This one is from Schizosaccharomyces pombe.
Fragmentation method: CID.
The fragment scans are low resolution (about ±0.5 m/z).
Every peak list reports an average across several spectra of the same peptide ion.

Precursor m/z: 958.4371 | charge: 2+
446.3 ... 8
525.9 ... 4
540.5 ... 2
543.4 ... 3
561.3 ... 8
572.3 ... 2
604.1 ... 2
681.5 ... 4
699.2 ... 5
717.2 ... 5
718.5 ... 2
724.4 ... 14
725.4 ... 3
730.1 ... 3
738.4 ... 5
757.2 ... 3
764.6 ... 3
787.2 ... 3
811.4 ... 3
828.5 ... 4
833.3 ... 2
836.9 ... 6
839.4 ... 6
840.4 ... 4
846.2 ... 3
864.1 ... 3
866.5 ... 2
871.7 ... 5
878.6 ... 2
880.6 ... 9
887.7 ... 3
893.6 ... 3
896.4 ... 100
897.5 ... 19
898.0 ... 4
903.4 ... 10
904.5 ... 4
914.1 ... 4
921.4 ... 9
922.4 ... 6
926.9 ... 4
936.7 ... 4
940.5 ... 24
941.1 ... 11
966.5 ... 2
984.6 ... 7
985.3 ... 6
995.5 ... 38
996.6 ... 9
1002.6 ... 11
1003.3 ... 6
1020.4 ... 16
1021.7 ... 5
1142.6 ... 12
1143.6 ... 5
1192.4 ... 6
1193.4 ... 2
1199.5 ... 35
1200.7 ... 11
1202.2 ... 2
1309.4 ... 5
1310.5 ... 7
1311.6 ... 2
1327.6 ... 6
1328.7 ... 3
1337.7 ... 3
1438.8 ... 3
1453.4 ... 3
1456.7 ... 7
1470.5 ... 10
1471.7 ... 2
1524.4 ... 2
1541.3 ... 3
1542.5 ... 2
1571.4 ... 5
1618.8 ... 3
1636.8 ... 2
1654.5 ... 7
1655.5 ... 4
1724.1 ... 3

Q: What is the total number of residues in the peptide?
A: It contains 18 residues.

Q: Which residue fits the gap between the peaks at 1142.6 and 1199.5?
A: Here the gap is 56.9, a match for glycine (G) with its residue mass of 57.0.

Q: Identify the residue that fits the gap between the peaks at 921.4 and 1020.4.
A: Peak-to-peak difference 99.0; matches valine (V), residue mass 99.1.

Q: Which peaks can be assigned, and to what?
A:
- 896.4: y8
- 995.5: y9
- 1199.5: y11
- 897.5: y8 13C
- 1020.4: b10
- 724.4: y6
- 1142.6: y10
- 1200.7: y11 13C
- 1002.6: b10-H2O
- 903.4: b9-H2O
- 1470.5: b14
- 921.4: b9
- 880.6: y16 2+
- 996.6: y9 13C
- 561.3: y5
- 446.3: y4
- 1456.7: y13
- 836.9: y15 2+
- 839.4: y7
- 1192.4: b12
- 922.4: b9 13C
- 699.2: b7-H2O
- 717.2: b7
- 1143.6: y10 13C
- 840.4: y7 13C
- 1337.7: b13-H2O
- 725.4: y6 13C
- 1193.4: b12 13C
- 1471.7: b14 13C
- 1636.8: b16-H2O

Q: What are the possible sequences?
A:
  GVSTDEQGFVGDYDALSR (firm, 99%)